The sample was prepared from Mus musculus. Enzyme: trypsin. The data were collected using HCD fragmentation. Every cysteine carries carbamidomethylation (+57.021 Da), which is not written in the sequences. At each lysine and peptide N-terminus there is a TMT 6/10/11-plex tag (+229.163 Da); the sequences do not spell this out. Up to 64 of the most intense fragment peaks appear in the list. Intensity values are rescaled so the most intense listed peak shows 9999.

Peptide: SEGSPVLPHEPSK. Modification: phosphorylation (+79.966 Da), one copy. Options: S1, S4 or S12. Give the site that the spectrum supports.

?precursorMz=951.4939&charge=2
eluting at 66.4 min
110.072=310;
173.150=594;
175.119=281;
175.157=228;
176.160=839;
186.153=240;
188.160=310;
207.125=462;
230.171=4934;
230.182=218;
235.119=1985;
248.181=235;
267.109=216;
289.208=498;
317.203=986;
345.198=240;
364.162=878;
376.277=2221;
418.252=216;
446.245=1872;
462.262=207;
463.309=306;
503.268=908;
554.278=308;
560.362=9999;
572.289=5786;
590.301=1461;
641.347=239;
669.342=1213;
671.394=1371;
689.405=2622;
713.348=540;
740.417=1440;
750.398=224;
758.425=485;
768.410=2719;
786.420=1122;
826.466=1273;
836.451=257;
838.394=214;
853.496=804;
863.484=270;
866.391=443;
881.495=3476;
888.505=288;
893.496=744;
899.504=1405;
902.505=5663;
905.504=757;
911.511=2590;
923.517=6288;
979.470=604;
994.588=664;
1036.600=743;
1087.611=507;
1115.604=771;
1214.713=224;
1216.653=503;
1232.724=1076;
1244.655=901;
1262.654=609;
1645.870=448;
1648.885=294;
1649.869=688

SEGS(+79.97)PVLPHEPSK, modified at S4. Putting the modification on S4 matches b1 at 317.203, b2 at 446.245 and b3 at 503.268; putting it on S1 does not. Evidence: y3 at 560.362, y4 at 689.405 and y6 at 923.517. Fits S4. Does not fit S12.

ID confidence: 0.99
Identified fragments:
560.362 y3
923.517 y6
572.289 b4-H3PO4
902.505 prec-H3PO4++
230.171 tag ion
881.495 b7-H3PO4
768.410 b6-H3PO4
689.405 y4
376.277 y1
235.119 internal PH
446.245 b2
671.394 y4-H2O
826.466 y5
669.342 b5-H3PO4
1232.724 y9
317.203 b1
503.268 b3
1244.655 b10-H3PO4
364.162 internal PHE
1115.604 b9-H3PO4
905.504 y6-H2O
1036.600 y7
979.470 b7
289.208 a1
207.125 internal PH-CO
866.391 b6
110.072 immonium H
463.309 y2
1214.713 y9-H2O
418.252 a2
267.109 internal HE
838.394 a6
462.262 y6++